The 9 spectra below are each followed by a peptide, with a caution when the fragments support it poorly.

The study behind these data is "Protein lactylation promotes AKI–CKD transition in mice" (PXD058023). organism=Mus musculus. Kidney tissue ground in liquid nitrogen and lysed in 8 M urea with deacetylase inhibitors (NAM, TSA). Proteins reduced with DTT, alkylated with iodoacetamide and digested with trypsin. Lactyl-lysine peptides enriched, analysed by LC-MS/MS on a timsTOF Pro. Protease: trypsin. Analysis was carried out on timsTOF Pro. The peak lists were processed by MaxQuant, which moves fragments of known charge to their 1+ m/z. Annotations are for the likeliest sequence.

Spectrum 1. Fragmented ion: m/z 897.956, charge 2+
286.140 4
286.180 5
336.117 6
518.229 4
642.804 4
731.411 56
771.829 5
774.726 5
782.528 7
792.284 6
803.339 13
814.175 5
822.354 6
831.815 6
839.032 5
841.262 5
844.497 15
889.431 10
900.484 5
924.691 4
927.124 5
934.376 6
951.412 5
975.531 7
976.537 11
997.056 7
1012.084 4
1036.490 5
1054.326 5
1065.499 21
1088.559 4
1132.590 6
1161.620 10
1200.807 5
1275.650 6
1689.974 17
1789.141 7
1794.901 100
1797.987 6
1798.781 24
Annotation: [(731.411, "y6"), (844.497, "y7"), (803.339, "b7-NH3"), (889.431, "parent-NH3++"), (1161.620, "y9"), (975.531, "y8"), (1275.650, "y10"), (336.117, "b3"), (934.376, "b8-NH3"), (951.412, "b8"), (286.140, "internal GDL")]
Best candidate: YGDLANWMIPGK[Lactyl]MVK 35%; else YGDLANWMIPGKMVK[Lactyl] 5%
The fragments leave the site open.

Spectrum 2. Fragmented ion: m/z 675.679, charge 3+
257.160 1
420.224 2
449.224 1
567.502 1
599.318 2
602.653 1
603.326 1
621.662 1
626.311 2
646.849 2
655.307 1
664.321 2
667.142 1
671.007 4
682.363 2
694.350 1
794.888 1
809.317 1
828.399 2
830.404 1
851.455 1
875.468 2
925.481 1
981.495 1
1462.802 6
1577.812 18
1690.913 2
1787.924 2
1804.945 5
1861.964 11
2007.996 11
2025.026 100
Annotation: [(2025.026, "parent"), (1577.812, "y13"), (1861.964, "y16"), (1462.802, "y12"), (1804.945, "y15"), (1787.924, "y15-NH3"), (828.399, "y7"), (599.318, "b10++"), (1690.913, "y14"), (646.849, "y10++"), (682.363, "y11++")]
Best candidate: YGNIDVAHLK[hydroxyisobutyryl]AMVDQHK 85%
Residues whose order the peaks leave open: H8-K10, A11-K17

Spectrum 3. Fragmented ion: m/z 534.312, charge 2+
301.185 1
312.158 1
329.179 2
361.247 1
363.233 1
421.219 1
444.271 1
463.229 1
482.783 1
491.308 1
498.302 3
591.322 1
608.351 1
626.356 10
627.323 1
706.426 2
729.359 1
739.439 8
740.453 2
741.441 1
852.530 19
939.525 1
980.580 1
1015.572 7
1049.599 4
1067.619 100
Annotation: [(852.530, "y6"), (626.356, "y4"), (739.439, "y5"), (498.302, "y3"), (329.179, "b3"), (301.185, "a3"), (980.580, "y7")]
Best candidate: SQLIQHK[hydroxyisobutyryl]K 85%; else SQLIQHKK[hydroxyisobutyryl] 5%
The fragments leave the site open.
Residues whose order the peaks leave open: H6-K8

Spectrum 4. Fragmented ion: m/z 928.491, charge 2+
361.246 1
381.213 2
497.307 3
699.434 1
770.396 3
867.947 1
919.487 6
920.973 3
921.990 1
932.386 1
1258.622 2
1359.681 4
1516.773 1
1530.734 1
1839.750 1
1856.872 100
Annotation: [(919.487, "parent-H2O++"), (1359.681, "y13"), (497.307, "b5"), (770.396, "b8"), (1258.622, "y12"), (381.213, "b4-NH3"), (699.434, "y6"), (361.246, "y2")]
Best candidate: QVVAVTGDGTNDGPALK[hydroxyisobutyryl]K 35%

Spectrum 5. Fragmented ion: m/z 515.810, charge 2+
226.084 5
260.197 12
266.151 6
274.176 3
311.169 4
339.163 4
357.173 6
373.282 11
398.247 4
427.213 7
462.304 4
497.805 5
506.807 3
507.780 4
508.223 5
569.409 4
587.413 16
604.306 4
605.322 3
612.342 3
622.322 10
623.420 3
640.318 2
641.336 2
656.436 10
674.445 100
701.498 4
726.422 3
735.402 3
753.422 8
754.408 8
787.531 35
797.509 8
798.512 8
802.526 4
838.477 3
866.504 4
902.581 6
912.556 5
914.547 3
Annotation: [(674.445, "y5"), (787.531, "y6"), (587.413, "y4"), (260.197, "y2"), (373.282, "y3"), (656.436, "y5-H2O"), (753.422, "b6-H2O"), (357.173, "b3"), (226.084, "b2-H2O"), (866.504, "b7-H2O"), (339.163, "b3-H2O"), (506.807, "parent-H2O++")]
Best candidate: ENISK[hydroxyisobutyryl]LLK 90%
Residues whose order the peaks leave open: E1-N2, L7-K8

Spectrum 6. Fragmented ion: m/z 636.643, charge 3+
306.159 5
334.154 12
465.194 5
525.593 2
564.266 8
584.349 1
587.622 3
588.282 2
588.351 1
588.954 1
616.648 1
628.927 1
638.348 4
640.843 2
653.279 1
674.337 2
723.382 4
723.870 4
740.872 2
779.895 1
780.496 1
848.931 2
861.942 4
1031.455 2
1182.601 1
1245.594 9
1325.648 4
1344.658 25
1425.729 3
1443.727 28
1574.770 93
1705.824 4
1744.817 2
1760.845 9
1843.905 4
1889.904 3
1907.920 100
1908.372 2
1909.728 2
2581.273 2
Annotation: [(1907.920, "parent"), (1574.770, "y13"), (1443.727, "y12"), (1344.658, "y11"), (334.154, "b2"), (1760.845, "y14"), (1245.594, "y10"), (564.266, "b4"), (306.159, "a2"), (465.194, "b3"), (1425.729, "y12-H2O"), (587.622, "y14+++"), (1031.455, "y9"), (525.593, "y13+++")]
Best candidate: FWMVVK[hydroxyisobutyryl]EDGHM[Oxidation]VTAR 40%

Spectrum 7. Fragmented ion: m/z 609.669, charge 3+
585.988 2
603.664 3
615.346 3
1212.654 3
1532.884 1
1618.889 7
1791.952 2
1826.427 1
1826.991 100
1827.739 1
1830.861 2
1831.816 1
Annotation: [(1826.991, "parent"), (1618.889, "y14"), (615.346, "y6"), (603.664, "parent-H2O+++"), (1212.654, "b10"), (585.988, "y15+++")]
Best candidate: AHSPQIHK[hydroxyisobutyryl]NIPSVNAK 35%

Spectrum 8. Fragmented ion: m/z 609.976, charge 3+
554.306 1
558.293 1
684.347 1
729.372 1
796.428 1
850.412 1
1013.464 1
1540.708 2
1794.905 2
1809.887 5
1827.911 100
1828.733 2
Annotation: [(1827.911, "parent"), (1540.708, "b12"), (850.412, "y13++"), (554.306, "y4"), (796.428, "y6")]
Best candidate: KDQEK[hydroxyisobutyryl]TDTLEHELR 30%; else K[hydroxyisobutyryl]DQEKTDTLEHELR 5%
The fragments leave the site open.

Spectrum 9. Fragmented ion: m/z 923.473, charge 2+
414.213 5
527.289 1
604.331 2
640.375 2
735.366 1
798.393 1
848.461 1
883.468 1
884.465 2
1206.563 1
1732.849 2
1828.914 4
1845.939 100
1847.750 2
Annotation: [(1845.939, "parent"), (414.213, "b3"), (640.375, "b5"), (1732.849, "y13"), (604.331, "y4"), (848.461, "y6"), (527.289, "b4"), (735.366, "y5"), (1206.563, "y9"), (883.468, "b7"), (798.393, "y12++")]
Best candidate: IHYLLNEDIMK[hydroxyisobutyryl]NEK 35%